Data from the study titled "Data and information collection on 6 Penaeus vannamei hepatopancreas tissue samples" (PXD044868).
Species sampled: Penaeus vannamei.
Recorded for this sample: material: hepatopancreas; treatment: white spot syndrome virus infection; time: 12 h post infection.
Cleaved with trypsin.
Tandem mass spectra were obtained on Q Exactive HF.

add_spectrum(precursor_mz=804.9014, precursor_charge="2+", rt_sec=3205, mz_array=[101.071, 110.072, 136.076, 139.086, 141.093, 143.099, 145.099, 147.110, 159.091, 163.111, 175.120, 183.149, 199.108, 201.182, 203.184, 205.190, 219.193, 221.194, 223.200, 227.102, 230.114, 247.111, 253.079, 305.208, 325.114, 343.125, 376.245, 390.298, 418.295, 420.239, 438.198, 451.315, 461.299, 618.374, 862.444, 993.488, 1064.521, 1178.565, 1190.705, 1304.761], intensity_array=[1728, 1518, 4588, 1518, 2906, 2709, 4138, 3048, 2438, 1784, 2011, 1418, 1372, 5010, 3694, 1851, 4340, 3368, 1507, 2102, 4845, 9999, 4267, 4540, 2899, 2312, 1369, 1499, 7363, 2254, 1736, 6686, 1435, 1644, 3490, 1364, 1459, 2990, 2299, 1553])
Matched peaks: 247.111 = y2, 420.239 = b1, 618.374 = b3, 862.444 = b5, 993.488 = b6, 1064.521 = b7, 1178.565 = b8
Peptide: (+304.21)-DVVEDMANIAPM
Confidence: near certain, 99%
Competing matches: none close
Calculated mass: 1607.7842 Da
Bond coverage: 7 of 11
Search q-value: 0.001
From protein: Protein-tyrosine sulfotransferase (C7M84_015967, A0A3R7Q1E4)
Protein positions: 88-99
Organism: Penaeus vannamei
Observed mass: 1607.788 Da